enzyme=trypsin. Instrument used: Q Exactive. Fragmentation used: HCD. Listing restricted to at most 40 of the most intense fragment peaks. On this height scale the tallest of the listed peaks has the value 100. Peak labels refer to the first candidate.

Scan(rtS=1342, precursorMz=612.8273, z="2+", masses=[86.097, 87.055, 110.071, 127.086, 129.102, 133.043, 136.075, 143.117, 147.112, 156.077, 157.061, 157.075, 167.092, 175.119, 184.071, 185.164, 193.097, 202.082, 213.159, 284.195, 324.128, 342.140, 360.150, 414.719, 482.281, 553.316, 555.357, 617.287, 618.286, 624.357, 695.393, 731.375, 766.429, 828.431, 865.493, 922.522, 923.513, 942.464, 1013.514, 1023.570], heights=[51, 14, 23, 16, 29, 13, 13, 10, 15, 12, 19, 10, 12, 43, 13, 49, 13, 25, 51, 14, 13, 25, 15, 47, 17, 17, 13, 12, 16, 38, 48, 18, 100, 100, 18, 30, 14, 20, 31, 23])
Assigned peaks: {"175.119": "y1 +R", "482.281": "y4 +GLH", "553.316": "y5 +A", "624.357": "y6 +A", "695.393": "y7 +A", "766.429": "y8 +A", "865.493": "y9 +V", "922.522": "y10 +G", "1023.570": "y11 +T", "202.082": "b2 +[Carbamidomethyl]-GS", "360.150": "b4 +TG", "184.071": "b2-H2O", "342.140": "b4-H2O", "87.055": "a1", "86.097": "imm L/I", "110.071": "imm H"}
Shortlist:
1. [Carbamidomethyl]-GSTGVAAAAGLHR (fair)
Measured neutral mass: 1223.640 Da